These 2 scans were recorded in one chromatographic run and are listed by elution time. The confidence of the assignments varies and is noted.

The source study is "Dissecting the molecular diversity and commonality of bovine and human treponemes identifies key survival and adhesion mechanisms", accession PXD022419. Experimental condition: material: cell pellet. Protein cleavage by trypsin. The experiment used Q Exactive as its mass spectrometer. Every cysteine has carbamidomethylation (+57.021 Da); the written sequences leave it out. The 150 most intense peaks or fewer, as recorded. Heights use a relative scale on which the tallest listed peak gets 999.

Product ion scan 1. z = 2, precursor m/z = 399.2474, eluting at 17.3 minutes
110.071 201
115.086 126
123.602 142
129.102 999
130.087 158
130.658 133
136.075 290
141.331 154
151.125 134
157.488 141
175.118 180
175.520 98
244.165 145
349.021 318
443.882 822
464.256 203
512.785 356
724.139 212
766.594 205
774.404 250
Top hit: unassigned

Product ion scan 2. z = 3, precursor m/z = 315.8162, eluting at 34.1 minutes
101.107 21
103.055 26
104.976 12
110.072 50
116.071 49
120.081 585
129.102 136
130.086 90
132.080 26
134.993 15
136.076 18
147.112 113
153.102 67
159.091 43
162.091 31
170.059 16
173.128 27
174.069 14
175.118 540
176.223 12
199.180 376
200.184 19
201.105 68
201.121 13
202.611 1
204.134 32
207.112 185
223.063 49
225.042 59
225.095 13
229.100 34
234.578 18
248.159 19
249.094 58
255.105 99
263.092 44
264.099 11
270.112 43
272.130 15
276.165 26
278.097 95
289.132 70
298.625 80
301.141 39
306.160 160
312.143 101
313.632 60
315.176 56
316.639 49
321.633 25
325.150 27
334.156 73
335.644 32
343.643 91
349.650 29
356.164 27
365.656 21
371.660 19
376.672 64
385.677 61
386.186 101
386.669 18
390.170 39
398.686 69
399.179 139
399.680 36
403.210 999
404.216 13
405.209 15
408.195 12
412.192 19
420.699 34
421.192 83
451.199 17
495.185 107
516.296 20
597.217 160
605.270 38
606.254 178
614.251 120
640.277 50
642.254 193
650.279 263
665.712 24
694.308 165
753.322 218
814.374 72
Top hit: none found